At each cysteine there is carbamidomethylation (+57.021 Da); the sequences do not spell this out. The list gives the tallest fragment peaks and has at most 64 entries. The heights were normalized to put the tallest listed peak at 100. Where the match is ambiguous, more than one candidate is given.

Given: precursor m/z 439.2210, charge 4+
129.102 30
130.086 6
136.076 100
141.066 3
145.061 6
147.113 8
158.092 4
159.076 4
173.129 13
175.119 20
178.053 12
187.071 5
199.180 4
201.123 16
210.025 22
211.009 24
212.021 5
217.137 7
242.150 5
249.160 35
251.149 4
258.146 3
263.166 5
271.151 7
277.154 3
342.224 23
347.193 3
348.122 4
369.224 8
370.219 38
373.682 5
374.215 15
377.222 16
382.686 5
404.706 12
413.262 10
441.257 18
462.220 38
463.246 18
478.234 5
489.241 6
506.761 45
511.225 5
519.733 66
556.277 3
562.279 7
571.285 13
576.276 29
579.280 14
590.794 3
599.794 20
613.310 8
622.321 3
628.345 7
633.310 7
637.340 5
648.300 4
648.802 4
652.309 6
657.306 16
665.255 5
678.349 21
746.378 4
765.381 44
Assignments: 506.761 (y9++); 370.219 (b4); 462.220 (y13+++); 342.224 (a4); 175.119 (y1); 599.794 (y11++); 463.246 (y8++); 441.257 (b5); 657.306 (y12++); 377.222 (y6++); 571.285 (y10++); 413.262 (a5); 613.310 (b7); 369.224 (y3); 562.279 (y10-H2O++); 271.151 (b3); 263.166 (y4++); 637.340 (y5-NH3); 648.802 (y12-H2O++ isotope); 158.092 (y1-NH3); 648.300 (y12-H2O++); 590.794 (y11-H2O++)
Top candidate: RGGVAN(deam)GESGDVERPPR
Match probability: 99%
Modified residues: deamidation on N6
Backbone bonds with an ion: 11 of 16
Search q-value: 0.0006
Protein: RGG repeats nuclear RNA binding protein C (RGGC, Q9LVT8)
Position in protein: 133-149
Taxon: Arabidopsis thaliana
Measured neutral mass: 1752.855 Da

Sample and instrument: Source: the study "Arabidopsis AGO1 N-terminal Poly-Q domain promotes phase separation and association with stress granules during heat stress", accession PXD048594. Sample origin: Arabidopsis thaliana. GFP-AGO1 was immunoprecipitated from Arabidopsis seedlings after 1 h heat stress at 37°C and its interacting proteins were identified by mass spectrometry. Enrichment was measured against Col-0 and GFP-only control IPs. Sample details: material: seedlings, GFP immunoprecipitate. The proteins were cleaved with trypsin. The mass spectrometer was Q Exactive Plus.